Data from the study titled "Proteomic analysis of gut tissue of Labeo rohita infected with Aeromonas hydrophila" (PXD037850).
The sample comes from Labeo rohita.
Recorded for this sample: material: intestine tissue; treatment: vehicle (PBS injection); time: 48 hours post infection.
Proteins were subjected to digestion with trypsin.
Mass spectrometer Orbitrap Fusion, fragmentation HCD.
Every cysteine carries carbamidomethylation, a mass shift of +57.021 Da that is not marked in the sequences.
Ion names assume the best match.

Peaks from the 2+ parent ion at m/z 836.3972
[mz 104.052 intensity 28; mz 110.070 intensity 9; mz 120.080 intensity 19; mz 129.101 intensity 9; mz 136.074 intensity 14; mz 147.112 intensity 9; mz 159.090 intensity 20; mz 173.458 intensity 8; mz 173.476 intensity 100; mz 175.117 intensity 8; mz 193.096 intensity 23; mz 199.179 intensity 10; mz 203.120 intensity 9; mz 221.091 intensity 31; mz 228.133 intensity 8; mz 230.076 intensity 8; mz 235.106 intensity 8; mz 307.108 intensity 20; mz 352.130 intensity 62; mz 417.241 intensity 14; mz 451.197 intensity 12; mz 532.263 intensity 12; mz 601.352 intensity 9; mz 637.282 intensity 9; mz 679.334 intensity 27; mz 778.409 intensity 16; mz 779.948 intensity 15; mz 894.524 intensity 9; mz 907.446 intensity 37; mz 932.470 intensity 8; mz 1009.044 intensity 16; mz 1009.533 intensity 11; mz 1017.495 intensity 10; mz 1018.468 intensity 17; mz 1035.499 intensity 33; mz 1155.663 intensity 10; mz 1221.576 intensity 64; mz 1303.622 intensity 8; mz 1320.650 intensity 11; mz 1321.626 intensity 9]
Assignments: 104.052 (immonium M), 120.080 (immonium F), 129.101 (y1-H2O), 136.074 (immonium Y), 147.112 (y1), 159.090 (immonium W), 193.096 (a2), 221.091 (b2), 230.076 (DN internal), 352.130 (b3), 417.241 (y4), 451.197 (b4), 532.263 (y5), 637.282 (b5), 679.334 (y6), 778.409 (y7), 907.446 (y8), 1017.495 (y9-H2O), 1018.468 (y9-NH3), 1035.499 (y9), 1221.576 (y10), 1303.622 (y11-NH3), 1320.650 (y11)
Best match: GYMVWQEVFDNGVK - 99%
Modified residues: none
Formula: C77H110N18O22S
Calculated monoisotopic mass: 1670.7763 Da
Precursor error: +2.1 ppm
Matched intensity: 65%
Backbone bonds with an ion: 10 of 13
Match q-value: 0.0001
Neutral mass: 1670.780 Da
Stretches of unproven order: G1-Y2, N11-V13